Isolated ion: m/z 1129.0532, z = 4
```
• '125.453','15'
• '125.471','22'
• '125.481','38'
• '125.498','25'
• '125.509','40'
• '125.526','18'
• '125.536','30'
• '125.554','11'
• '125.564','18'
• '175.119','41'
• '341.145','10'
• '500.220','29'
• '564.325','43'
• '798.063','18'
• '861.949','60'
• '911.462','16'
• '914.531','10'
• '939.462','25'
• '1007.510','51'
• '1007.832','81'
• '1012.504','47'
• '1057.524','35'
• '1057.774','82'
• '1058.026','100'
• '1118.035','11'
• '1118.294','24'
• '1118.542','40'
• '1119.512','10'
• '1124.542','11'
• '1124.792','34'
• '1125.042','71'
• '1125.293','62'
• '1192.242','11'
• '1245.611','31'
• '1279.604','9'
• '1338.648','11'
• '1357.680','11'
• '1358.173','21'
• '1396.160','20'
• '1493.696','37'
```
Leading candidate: GNDGRPTQLPNEVN(deam)AAFPLERPDWDYTTTEGRNHLVLYR, probability 80%; GNDGRPTQLPN(deam)EVNAAFPLERPDWDYTTTEGRNHLVLYR, probability 10%
Positional isomers that this scan does not fully resolve.
Measured neutral mass: 4512.184 Da
Annotation under the best match: 1058.03 [y36++++ 2nd isotope] | 1057.77 [y36++++ isotope] | 1125.04 [prec-NH3++++ isotope] | 1125.29 [prec-NH3++++ 2nd isotope] | 861.95 [y14++] | 1007.51 [y25+++] | 1012.50 [y16++] | 564.33 [y9++] | 175.12 [y1+] | 1118.54 [y18++] | 1493.70 [b14+] | 1057.52 [y36++++] | 1124.79 [prec-NH3++++] | 1245.61 [b23++] | 500.22 [b5+] | 939.46 [b9+] | 1358.17 [y22-NH3++ isotope] | 1396.16 [b25++] | 798.06 [y19+++] | 1192.24 [y30+++] | 1338.65 [b24++] | 1124.54 [prec-H2O++++] | 1357.68 [y22-NH3++] | 914.53 [y7+] | 341.15 [internal PNE] | 1279.60 [b12+]

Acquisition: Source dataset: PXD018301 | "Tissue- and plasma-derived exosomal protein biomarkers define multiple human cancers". The study covers Homo sapiens and Mus musculus. The sample: strain: Pan02 (pancreatic cancer cell line); material: exosomes from cell culture supernatant; extract: sequential ultracentrifugation, tryptic digest. Digested with trypsin. Note that fragmentation was by HCD.